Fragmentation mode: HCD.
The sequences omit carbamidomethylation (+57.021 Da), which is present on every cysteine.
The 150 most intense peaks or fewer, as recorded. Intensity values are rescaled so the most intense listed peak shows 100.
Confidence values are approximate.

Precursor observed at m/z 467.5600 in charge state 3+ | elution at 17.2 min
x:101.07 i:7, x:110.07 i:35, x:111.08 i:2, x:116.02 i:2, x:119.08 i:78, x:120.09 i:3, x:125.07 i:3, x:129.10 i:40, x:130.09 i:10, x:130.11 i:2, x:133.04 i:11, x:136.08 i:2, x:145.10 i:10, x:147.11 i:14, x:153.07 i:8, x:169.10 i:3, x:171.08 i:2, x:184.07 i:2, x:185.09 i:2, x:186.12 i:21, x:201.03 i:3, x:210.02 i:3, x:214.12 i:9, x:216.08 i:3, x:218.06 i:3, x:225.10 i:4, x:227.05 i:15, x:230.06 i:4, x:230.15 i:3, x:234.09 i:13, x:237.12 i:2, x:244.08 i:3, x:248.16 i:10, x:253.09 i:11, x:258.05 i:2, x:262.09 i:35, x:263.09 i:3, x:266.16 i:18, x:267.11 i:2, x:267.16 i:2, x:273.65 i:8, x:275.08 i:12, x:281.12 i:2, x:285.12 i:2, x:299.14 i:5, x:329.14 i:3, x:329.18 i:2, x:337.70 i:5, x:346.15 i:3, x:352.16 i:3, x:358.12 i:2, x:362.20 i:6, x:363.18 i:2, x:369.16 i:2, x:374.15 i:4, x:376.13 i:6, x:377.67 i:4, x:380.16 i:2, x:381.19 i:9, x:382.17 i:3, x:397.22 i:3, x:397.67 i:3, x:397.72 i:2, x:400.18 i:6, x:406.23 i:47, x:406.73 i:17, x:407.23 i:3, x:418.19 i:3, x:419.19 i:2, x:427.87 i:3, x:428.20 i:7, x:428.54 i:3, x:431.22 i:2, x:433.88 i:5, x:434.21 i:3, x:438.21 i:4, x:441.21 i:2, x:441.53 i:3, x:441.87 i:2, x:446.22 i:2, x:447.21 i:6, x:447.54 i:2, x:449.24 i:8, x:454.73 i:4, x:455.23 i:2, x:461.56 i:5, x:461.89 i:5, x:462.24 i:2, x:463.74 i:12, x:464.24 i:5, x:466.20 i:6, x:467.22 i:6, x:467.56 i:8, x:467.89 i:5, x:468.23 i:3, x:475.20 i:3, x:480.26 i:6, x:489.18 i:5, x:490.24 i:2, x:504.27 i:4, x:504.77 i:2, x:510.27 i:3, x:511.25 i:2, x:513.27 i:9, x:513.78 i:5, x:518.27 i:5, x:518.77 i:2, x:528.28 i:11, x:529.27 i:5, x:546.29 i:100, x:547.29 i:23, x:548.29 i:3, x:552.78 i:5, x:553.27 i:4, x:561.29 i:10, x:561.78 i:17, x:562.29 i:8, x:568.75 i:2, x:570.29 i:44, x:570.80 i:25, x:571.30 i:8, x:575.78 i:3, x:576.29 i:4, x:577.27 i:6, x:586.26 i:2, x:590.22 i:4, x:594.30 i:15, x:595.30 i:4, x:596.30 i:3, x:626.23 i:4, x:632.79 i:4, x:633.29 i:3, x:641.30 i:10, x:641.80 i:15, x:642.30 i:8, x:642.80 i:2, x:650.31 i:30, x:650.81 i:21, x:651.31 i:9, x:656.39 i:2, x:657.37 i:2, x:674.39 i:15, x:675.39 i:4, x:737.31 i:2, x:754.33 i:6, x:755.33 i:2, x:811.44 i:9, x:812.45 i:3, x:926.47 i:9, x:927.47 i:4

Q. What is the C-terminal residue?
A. Lysine, written K.

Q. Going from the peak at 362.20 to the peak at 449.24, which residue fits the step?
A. Measured gap 87.04 versus residue mass 87.03: a match to serine (S).

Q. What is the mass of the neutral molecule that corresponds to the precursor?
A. 1399.658 Da, which is the difference m/z − 1.00728 multiplied by 3.

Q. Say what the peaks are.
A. 147.11 y1 +K; 248.16 y2 +T; 362.20 y3 +N; 449.24 y4 +S; 546.29 y5 +P; 273.65 y5++; 674.39 y6 +K; 337.70 y6++; 811.44 y7 +H; 406.23 y7++; 926.47 y8 +N(deam); 463.74 y8++; 513.27 y9++ +V; 570.29 y10++ +N; 650.31 y11++ +C; 433.88 y11+++; 262.09 b2 +TC; 376.13 b3 +N; 475.20 b4 +V; 590.22 b5 +N(deam); 129.10 y1-H2O; 130.09 y1-NH3; 230.15 y2-H2O; 431.22 y4-H2O; 528.28 y5-H2O; 329.18 y6-NH3++; 397.22 y7-H2O++; 454.73 y8-H2O++; 504.27 y9-H2O++; 561.29 y10-H2O++; 561.78 y10-NH3++; 641.30 y11-H2O++; 641.80 y11-NH3++; 244.08 b2-H2O; 358.12 b3-H2O; 419.19 b7-H2O++; 568.75 b10-NH3++; 234.09 a2; 447.21 a4; 461.56 p-H2O+++; 467.56 p+++; 185.09 int(PS); 186.12 int(NV-CO); 214.12 int(NV); 225.10 int(N(deam)H-CO); 253.09 int(N(deam)H); 266.16 int(HK); 275.08 int(CN); 281.12 int(PSN-H2O); 299.14 int(PSN); 329.14 int(NVN(deam)); 352.16 int(VN(deam)H); 374.15 int(CNV); 381.19 int(N(deam)HK); 400.18 int(PSNT); 466.20 int(NVN(deam)H); 480.26 int(VN(deam)HK); 489.18 int(CNVN(deam)); 110.07 imm. H; 133.04 imm. C(cam); 111.08 imm. H isotope; 130.11 y1-H2O isotope; 263.09 b2 isotope; 267.16 int(HK) isotope; 397.72 y7-H2O++ isotope; 406.73 y7++ isotope; 407.23 y7++ 2nd isotope; 434.21 y11+++ isotope; 455.23 y8-H2O++ isotope; 461.89 p-H2O+++ isotope; 464.24 y8++ isotope; 467.89 p+++ isotope; 468.23 p+++ 2nd isotope; 504.77 y9-H2O++ isotope; 513.78 y9++ isotope; 547.29 y5 isotope; 548.29 y5 2nd isotope; 562.29 y10-NH3++ isotope; 570.80 y10++ isotope; 571.30 y10++ 2nd isotope; 642.30 y11-NH3++ isotope; 642.80 y11-NH3++ 2nd isotope; 650.81 y11++ isotope; 651.31 y11++ 2nd isotope; 675.39 y6 isotope; 812.45 y7 isotope; 927.47 y8 isotope

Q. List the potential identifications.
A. TCNVN(deam)HKPSNTK (almost certain)